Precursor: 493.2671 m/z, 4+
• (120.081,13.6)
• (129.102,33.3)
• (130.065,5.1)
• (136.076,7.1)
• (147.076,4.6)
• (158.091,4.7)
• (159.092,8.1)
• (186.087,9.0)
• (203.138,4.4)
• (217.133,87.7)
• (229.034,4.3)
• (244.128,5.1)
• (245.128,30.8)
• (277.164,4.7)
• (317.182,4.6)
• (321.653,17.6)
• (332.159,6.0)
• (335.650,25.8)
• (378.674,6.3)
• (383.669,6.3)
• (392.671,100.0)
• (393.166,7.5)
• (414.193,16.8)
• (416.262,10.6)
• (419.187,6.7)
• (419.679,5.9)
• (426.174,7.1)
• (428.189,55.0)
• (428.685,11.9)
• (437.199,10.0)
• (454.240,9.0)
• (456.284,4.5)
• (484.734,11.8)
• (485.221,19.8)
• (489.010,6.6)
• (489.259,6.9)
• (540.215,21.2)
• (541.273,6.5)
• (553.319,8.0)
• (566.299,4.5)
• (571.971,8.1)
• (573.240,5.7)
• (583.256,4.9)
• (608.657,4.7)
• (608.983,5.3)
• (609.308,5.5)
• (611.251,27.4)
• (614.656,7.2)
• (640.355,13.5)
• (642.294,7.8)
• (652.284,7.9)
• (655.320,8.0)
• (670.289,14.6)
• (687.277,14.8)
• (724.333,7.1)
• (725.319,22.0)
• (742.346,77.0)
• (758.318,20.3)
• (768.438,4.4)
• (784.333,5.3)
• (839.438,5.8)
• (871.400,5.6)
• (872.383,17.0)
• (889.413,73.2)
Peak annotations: 416.262 y4, 553.319 y5, 277.164 y5++, 640.355 y6, 839.438 y8, 571.971 y15+++, 614.656 y16+++, 566.299 b9++, 120.081 b2-H2O++, 489.010 precursor-NH3++++, 136.076 imm Y, 159.092 imm W, 489.259 precursor-NH3++++ iso1
Best match: KQLARQGYWAQSHALRG
Est. probability: 0.90
Other possibilities: none found
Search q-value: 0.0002; From protein: TBC1 domain family member 24 (TBC1D24, Q9ULP9); Location: 36-52; Protein's organism: Homo sapiens; Neutral mass: 1969.039 Da; Stretches of unproven order: L3-W9, A10-Q11, A14-G17
Further peaks fit a co-eluting peptide: PFSNSHNAL/2 at m/z 493.74, with 203.138 y2, 245.128 b2, 317.182 y3, 332.159 b3, 454.240 y4, 541.273 y5, 655.320 y6, 670.289 b6, 742.346 y7, 784.333 b7, 889.413 y8

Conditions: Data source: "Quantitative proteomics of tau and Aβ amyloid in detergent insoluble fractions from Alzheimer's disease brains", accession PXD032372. The biological material was derived from Homo sapiens. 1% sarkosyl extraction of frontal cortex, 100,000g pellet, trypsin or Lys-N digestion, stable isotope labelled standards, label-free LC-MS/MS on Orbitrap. Sample details: material: frontal cortex; clinical group: Alzheimer's disease. Proteins were subjected to digestion with Lys-N. The measurements used Orbitrap Eclipse as the mass spectrometer and HCD for fragmentation.